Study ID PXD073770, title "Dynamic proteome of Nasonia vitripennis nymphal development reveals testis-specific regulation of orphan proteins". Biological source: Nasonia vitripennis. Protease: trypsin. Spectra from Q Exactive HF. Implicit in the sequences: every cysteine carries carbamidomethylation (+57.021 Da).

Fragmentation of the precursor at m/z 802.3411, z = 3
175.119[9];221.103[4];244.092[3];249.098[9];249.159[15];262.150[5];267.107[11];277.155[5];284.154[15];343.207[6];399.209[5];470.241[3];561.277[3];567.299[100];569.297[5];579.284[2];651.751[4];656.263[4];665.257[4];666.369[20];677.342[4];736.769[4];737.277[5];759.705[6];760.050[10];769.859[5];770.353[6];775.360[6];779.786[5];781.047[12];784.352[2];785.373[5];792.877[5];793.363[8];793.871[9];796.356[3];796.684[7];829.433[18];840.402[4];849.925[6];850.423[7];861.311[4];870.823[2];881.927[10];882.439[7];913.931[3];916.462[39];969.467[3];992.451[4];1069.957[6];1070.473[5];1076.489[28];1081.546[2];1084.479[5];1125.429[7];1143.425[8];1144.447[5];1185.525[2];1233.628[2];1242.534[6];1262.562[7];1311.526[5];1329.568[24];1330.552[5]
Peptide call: EHKECSENEWCSYVPAHSR
Chance of being right: 0.99
Other possibilities: none found
Modifications: only the fixed ones
Chemical formula: C100H145N31O35S2
Theoretical neutral mass: 2403.9961 Da
Mass error: +2.2 ppm
Bonds covered: 11 of 18
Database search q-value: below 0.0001
Measured neutral mass: 2404.001 Da
Stretches of unproven order: E1-H2, K3-E9
Peaks accounted for:
ion	m/z
y1	175.12
EN internal	244.09
b2-H2O	249.10
y2	262.15
b2	267.11
y5²⁺	284.15
y3	399.21
y4	470.24
y5	567.30
b10-H2O²⁺	656.26
b10²⁺	665.26
y6	666.37
b11-NH3²⁺	736.77
b11-NH3²⁺ M+1	737.28
b12-H2O²⁺	779.79
y7	829.43
b13-H2O²⁺	861.31
y8	916.46
y17²⁺	1069.96
y9	1076.49
b9-H2O	1125.43
b9	1143.43
y10	1262.56
b10-H2O	1311.53